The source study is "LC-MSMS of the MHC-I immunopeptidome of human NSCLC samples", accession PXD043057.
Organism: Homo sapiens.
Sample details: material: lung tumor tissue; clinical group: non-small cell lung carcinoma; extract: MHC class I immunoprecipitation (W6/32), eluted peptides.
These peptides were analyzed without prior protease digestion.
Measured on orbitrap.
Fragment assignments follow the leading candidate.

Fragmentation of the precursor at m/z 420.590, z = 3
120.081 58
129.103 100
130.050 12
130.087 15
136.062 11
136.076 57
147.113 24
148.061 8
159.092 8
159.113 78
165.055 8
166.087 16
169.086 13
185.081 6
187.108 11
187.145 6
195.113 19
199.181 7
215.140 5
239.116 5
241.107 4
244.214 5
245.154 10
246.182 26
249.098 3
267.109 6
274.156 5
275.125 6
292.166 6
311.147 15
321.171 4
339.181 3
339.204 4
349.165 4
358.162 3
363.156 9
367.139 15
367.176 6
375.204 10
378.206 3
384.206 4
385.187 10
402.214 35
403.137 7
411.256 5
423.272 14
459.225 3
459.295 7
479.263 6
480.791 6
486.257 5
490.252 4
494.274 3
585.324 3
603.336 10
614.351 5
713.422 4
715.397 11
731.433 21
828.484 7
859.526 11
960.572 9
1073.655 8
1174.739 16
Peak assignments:
  129.103 y1-H2O
  130.087 y1-NH3
  147.113 y1
  159.113 a2
  187.108 b2
  246.182 y2
  358.162 internal-LED
  480.791 y8 2+
  486.257 internal-KLED
  490.252 y4
  585.324 y5-H2O
  603.336 y5
  713.422 y6-H2O
  731.433 y6
  859.526 y7
  960.572 y8
  1073.655 y9
Proposed peptide: SVITKKLEDVK 99%
Mods: none; Chemical formula: C56H102N14O18; Monoisotopic mass: 1258.7497 Da; Share of listed intensity explained: 41%; Protein match: Tumor protein D52 (TPD52, P55327); Location: 159-169; Organism: Homo sapiens; Order not fixed by the main ion series: S1-V2, E8-D9